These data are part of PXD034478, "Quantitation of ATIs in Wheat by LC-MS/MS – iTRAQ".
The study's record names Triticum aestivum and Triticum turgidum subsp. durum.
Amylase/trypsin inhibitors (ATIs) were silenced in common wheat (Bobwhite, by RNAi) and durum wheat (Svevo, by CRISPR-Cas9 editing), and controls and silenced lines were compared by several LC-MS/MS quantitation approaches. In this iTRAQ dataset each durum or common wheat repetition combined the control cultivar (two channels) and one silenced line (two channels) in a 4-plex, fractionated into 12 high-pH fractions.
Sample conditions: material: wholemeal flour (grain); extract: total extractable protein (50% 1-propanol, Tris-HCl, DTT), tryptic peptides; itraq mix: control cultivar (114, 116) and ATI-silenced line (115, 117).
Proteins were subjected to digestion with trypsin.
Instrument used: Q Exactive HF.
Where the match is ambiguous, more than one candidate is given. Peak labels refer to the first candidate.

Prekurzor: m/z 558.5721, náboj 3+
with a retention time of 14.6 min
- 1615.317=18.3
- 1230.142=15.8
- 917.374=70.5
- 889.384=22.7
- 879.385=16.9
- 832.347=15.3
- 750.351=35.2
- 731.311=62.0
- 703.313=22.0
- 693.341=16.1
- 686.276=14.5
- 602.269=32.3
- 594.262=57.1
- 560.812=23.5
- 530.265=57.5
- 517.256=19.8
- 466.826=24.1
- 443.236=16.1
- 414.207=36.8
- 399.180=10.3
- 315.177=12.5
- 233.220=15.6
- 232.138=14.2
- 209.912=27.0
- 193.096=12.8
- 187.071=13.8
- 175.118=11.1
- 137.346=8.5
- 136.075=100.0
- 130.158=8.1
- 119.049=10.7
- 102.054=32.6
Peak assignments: 102.054 -> imm. E; 136.075 -> imm. Y; 175.118 -> y(1); 187.071 -> internal GE; 232.138 -> y(2); 315.177 -> y(3)-CH4SO; 414.207 -> b(3); 443.236 -> y(4)-CH4SO; 530.265 -> y(5)-CH4SO; 594.262 -> y(5); 602.269 -> b(5); 703.313 -> a(6); 731.311 -> b(6); 750.351 -> y(7)-CH4SO; 879.385 -> y(8)-CH4SO; 917.374 -> b(8)
ID: REQMGEEGYSQM[+15.9949]GR (confident)
PTMs: oxidation on M12
Explained intensity: 69%
Bond coverage: 7 of 13
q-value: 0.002
Protein match: Em protein (EM, P04568)
Residues: 49-62
Species: Triticum aestivum